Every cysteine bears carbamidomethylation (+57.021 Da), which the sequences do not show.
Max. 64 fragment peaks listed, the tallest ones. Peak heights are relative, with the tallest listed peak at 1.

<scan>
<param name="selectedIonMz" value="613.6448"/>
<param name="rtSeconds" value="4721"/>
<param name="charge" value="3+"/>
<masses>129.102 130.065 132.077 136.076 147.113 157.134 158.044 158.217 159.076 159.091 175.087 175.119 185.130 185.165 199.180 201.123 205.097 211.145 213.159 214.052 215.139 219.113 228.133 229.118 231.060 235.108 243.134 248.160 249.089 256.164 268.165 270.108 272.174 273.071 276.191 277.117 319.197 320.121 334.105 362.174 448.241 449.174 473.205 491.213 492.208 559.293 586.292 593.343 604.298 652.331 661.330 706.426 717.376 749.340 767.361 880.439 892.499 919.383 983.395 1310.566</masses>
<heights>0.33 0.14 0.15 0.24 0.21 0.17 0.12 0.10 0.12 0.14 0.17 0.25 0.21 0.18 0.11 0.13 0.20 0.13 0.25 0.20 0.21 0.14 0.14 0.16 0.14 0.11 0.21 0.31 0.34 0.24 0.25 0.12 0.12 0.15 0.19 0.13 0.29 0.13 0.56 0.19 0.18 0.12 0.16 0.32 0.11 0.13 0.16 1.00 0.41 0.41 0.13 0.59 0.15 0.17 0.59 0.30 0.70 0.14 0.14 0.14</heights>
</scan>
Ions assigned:
y1 +K	147.113
y2 +T	248.160
y3 +A	319.197
y4 +E	448.241
y6 +GF	652.331
y7 +D	767.361
y8 +L	880.439
b2 +TM[Oxidation]	249.089
b3 +L	362.174
b4 +E	491.213
b5 +L	604.298
b6 +L	717.376
y1-H2O	129.102
y7-H2O	749.340
b4-H2O	473.205
b5-H2O	586.292
internal DGF	320.121
Sequences that fit: {"TM[Oxidation]LELLNQLDGFEATK": 0.99}
Modified residues: oxidation on M2
Elemental formula: C80H131N19O28S
Theoretical neutral mass: 1837.9132 Da
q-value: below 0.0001
Protein's organism: Homo sapiens
Observed mass: 1837.913 Da
Stretches of unproven order: T1-M2, N7-Q8, G11-F12

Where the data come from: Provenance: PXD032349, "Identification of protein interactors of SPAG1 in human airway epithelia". Sample from Homo sapiens. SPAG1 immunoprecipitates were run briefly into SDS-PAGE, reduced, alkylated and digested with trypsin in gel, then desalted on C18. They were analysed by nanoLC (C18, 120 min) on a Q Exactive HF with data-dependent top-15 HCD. Protein cleavage by trypsin. Spectra were acquired by HCD fragmentation; the instrument was Q Exactive HF.